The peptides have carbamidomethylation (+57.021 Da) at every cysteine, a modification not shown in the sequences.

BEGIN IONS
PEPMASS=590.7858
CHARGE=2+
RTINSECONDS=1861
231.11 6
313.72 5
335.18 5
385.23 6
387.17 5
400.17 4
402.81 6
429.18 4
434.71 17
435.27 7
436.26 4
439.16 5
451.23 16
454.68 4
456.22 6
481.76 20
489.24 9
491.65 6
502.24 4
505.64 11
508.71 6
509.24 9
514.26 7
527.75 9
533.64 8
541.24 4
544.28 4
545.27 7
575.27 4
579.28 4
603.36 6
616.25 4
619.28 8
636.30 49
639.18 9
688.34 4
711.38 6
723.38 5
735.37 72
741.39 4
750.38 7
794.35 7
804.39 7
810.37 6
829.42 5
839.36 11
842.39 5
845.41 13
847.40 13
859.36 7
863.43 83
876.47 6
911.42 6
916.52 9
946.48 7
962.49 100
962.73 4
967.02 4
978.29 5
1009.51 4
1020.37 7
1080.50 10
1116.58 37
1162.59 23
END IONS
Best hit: AM[+15.9949]VQVGQFER, probability 0.99
Molecular formula: C50H81N15O16S; Calculated monoisotopic mass: 1179.5706 Da; Precursor error: -11.5 ppm; Matched intensity: 49%; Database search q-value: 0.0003; Neutral mass: 1179.557 Da; Residues the ladder does not order: A1-M2, F8-R10
Peak identities:
429.18,b4-NH3
451.23,y3
481.76,y8²⁺
545.27,b5
579.28,y4
619.28,y5-NH3
636.30,y5
735.37,y6
845.41,y7-H2O
863.43,y7
962.49,y8

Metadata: The digestion used trypsin. Which instrument? timsTOF Pro.